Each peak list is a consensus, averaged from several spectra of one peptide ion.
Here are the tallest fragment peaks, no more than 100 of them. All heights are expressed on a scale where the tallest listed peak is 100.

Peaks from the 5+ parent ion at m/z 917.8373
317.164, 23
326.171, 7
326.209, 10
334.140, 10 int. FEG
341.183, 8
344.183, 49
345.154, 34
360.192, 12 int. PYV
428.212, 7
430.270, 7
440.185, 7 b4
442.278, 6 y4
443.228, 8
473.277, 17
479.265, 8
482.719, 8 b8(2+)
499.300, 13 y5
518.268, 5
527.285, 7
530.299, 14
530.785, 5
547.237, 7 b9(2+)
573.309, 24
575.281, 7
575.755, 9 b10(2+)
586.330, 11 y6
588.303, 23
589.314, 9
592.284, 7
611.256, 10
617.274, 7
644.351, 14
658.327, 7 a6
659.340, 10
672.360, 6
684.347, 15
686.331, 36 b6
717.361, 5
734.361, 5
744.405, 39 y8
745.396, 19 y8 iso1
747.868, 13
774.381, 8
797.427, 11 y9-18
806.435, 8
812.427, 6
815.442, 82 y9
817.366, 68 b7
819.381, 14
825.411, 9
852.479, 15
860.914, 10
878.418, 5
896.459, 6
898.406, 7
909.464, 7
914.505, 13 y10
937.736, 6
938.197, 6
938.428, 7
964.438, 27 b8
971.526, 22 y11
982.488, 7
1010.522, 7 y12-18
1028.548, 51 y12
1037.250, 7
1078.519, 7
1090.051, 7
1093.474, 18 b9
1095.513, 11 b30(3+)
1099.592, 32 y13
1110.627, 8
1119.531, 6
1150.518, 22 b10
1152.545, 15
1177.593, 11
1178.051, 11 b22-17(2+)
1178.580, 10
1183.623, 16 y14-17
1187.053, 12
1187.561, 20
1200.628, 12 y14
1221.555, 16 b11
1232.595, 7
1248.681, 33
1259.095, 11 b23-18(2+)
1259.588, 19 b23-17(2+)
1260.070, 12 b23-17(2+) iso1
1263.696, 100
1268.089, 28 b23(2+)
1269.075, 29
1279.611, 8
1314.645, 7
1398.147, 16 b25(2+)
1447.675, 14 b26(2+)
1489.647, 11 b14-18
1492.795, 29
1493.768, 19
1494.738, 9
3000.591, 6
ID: Q[Gln->pyro-Glu]RGDFVMFEGAQGTLLDIDHGTYPYVTSSN[Deamidated]TTAGGVATGSGLGPR (prob. 90%)
Mods: cyclisation to pyroglutamate on Q1 and deamidation on N30
Calculated mass: 4584.1503 Da
Share of listed intensity explained: 46%
Bonds covered: 21 of 44
Protein match: Adenylosuccinate synthetase (purA, P0A7D4)
Residues the ladder does not order: Q1-D4, F5-V6, Q12-Y23, P24-Y25, T27-N30, T38-G39, L42-R45

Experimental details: The sample was sourced from Escherichia coli. Fragmentation method: HCD.